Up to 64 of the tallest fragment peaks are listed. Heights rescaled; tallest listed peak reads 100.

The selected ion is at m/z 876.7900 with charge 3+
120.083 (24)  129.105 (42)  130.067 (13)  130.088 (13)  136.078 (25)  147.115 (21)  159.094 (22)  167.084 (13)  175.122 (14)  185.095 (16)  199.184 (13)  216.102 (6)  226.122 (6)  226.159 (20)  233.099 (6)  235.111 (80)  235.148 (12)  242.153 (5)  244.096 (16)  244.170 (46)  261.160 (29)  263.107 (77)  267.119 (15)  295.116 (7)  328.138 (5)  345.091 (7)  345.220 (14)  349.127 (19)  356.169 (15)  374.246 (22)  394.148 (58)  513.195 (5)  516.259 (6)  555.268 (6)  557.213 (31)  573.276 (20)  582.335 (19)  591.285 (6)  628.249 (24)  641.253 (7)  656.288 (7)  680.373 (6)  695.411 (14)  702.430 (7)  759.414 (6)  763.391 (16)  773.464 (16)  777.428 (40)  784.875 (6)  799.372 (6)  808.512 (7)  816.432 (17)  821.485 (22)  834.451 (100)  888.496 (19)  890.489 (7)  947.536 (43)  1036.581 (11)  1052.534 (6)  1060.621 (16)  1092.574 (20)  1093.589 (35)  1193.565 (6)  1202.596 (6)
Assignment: [Acetyl]-ALEIIPRQLC[Carbamidomethyl]DNAGFDATNILNK
Posterior probability: 90%
Mods: acetylation on the N-terminus and carbamidomethylation on C10
Monoisotopic mass: 2627.3377 Da
Error: +4.0 ppm
Organism: Homo sapiens
Annotated peaks: 120.083: imm(F), 129.105: y1-H2O, 130.088: y1-NH3, 147.115: y1, 244.170: y4^2+, 261.160: y2, 374.246: y3, 702.430: y6, 773.464: y7, 888.496: y8

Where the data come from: Material from Homo sapiens was analysed. The protease used was trypsin. Fragmented using HCD.